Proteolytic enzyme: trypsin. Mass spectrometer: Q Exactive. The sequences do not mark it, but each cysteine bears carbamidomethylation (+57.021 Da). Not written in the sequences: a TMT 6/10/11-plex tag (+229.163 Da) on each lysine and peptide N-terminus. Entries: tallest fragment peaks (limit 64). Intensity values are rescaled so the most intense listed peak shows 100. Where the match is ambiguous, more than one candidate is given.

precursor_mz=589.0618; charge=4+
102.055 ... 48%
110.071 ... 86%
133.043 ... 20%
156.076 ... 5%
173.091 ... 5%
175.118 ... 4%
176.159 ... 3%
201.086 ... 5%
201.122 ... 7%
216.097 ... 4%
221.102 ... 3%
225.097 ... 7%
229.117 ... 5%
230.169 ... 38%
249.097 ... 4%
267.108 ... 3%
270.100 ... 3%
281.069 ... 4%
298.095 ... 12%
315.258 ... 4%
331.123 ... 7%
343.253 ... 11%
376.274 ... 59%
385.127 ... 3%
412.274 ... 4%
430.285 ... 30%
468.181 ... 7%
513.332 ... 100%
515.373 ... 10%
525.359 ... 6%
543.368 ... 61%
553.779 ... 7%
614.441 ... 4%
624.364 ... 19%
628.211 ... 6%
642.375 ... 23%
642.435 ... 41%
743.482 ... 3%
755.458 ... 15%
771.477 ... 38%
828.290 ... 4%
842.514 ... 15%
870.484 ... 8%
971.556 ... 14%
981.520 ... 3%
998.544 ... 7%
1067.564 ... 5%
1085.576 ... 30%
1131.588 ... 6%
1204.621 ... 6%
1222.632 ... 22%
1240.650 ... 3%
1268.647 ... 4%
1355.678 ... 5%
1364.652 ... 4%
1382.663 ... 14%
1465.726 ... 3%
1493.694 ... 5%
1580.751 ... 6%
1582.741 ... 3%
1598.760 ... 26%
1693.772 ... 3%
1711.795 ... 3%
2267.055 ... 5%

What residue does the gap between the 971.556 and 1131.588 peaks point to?
The observed gap, 160.032, agrees with the residue mass of cysteine (C) with carbamidomethylation, 160.031.

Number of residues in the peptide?
16 residues.

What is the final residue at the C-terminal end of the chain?
K, lysine.

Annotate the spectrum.
m/z 513.332: y2
m/z 110.071: Imm-H
m/z 543.368: b3
m/z 376.274: y1
m/z 102.055: Imm-E
m/z 642.435: b4
m/z 230.169: tag ion
m/z 771.477: b5
m/z 430.285: b2
m/z 1085.576: y7
m/z 1598.760: b12
m/z 642.375: y3
m/z 1222.632: y8
m/z 133.043: Imm-C(cam)
m/z 624.364: y3-18
m/z 755.458: y4
m/z 842.514: b6
m/z 971.556: b7
m/z 1382.663: y9
m/z 298.095: int CH
m/z 343.253: b1
m/z 515.373: a3
m/z 870.484: y5
m/z 331.123: int SQD
m/z 998.544: y6
m/z 468.181: int HSQD
m/z 201.122: int SL
m/z 225.097: int HS
m/z 1131.588: b8
m/z 1204.621: y8-18
m/z 525.359: b3-18
m/z 1580.751: b12-18
m/z 1067.564: y7-18
m/z 229.117: int VE
m/z 201.086: int EA
m/z 173.091: int EA-28
m/z 1493.694: y10-18
m/z 1355.678: b10
m/z 315.258: a1
m/z 412.274: b2-18
m/z 1268.647: b9
m/z 216.097: int SQ
m/z 249.097: int EH-18
m/z 614.441: a4
m/z 1364.652: y9-18
m/z 981.520: y6-17
m/z 743.482: a5
m/z 1693.772: y12-18
m/z 267.108: int EH
m/z 270.100: int CH-28
m/z 1465.726: b11-18
m/z 385.127: int CHS
m/z 1711.795: y12
m/z 1240.650: a9
m/z 1582.741: y11

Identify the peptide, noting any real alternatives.
LSLVEAECHSQDIEHK (prob. 0.99)

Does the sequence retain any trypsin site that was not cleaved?
No missed cleavages.

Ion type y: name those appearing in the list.
y1, y2, y3, y4, y5, y6, y7, y8, y9, y11 and y12.

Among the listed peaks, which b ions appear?
b1, b2, b3, b4, b5, b6, b7, b8, b9, b10 and b12.

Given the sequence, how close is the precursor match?
The calculated m/z equals 589.0610; accordingly, the error equals +1.3 ppm.